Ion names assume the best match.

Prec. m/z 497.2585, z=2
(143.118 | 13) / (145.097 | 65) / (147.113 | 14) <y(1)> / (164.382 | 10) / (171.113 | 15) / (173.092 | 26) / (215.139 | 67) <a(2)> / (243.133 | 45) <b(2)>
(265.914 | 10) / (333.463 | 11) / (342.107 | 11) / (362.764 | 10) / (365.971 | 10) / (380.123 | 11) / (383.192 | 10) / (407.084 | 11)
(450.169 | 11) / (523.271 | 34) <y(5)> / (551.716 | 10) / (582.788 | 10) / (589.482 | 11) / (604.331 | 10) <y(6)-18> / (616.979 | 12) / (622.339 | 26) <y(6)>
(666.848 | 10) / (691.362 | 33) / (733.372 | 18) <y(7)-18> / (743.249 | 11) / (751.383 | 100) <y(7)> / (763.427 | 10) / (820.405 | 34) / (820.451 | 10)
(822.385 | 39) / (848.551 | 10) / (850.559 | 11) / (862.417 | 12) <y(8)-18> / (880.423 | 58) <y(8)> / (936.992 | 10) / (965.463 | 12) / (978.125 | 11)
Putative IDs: {"IEEVSSTTK": 0.99}
PTMs: none | Formula: C41H72N10O18 | Calculated monoisotopic mass: 992.5026 Da | Intensity explained: 45% | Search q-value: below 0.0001 | Organism: Chlamydomonas reinhardtii | Observed mass: 992.502 Da | Order not shown by the fragments: S5-T8

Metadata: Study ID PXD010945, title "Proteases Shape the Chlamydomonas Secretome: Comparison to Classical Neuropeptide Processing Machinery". organism=Chlamydomonas reinhardtii. The protein sample was treated with trypsin for digestion. The instrument was Orbitrap Fusion.